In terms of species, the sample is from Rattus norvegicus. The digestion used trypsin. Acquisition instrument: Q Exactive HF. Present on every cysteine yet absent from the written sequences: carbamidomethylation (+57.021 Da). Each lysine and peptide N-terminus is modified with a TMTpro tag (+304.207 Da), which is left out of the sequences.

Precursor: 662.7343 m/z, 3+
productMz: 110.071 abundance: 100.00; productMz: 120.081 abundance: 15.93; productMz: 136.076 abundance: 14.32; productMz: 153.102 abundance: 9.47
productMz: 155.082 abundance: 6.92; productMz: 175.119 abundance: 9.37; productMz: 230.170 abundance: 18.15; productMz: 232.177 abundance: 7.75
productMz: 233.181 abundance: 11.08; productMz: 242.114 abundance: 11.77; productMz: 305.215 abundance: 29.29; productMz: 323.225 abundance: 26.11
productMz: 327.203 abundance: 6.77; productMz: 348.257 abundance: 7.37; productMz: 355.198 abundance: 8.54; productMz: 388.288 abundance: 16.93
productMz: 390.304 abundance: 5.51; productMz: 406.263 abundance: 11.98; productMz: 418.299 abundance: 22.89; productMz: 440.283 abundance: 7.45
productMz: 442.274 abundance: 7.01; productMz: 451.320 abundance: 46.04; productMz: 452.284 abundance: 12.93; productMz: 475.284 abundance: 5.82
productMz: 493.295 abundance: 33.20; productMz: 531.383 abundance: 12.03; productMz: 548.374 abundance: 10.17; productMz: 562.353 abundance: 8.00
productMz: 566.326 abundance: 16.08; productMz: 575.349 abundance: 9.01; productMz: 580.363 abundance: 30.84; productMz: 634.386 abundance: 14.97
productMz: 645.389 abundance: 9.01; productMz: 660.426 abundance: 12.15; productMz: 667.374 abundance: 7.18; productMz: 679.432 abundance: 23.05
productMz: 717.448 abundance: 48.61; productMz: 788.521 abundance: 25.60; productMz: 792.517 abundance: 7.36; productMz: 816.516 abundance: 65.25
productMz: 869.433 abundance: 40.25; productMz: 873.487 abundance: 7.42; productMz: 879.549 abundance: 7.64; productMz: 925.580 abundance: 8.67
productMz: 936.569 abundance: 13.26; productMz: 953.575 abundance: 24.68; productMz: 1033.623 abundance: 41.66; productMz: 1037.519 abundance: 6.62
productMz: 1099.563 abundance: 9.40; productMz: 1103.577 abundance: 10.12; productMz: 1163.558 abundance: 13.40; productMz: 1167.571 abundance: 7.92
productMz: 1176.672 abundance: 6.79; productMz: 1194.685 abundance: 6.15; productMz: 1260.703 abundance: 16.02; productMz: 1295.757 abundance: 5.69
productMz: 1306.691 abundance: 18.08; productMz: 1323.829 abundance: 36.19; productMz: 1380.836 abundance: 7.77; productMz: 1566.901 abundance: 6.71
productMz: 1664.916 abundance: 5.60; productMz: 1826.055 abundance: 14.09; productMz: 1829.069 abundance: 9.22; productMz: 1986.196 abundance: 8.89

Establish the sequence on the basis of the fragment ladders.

Precursor m/z = 662.7343, charge = 3+, neutral mass = 1985.181 Da.

Reading the y ions from the C-terminus, with water plus a proton (19.018) as the start:
y1 451.320: +432.302 = K(+304.21)
y2 580.363: +129.043 = E
y3 679.432: +99.069 = V
y4 792.517: +113.085 = L/I
y5 879.549: +87.032 = S
y6 936.569: +57.020 = G
y7 1033.623: +97.054 = P
From the last y ion up to MH+: 952.57 = an unassigned stretch

The b-ion series, read from the N-terminus, with a start of 1.007 (one proton):
b1 418.299: +417.292 = L/I with the terminal +304.21
b2 531.383: +113.084 = L/I
b3 660.426: +129.043 = E
b4 717.448: +57.022 = G
b5 816.516: +99.068 = V
b6 953.575: +137.059 = H
b(n) 1194.685: +241.110 = an unassigned stretch

Match: LIEGVHPGSLVEK, calculated mass 1985.181 Da. These steps cannot tell L from I.

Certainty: secure, 99%
Annotated peaks: 110.071 Imm-H; 155.082 internal-PG; 242.114 internal-PGS; 305.215 tag ion; 355.198 internal-PGSL; 390.304 a1; 418.299 b1; 451.320 y1; 531.383 b2; 562.353 y2-H2O; 580.363 y2; 660.426 b3; 679.432 y3; 717.448 b4; 788.521 a5; 792.517 y4; 816.516 b5; 879.549 y5; 925.580 a6; 936.569 y6; 953.575 b6; 1033.623 y7; 1176.672 b9-H2O; 1194.685 b9; 1986.196 precursor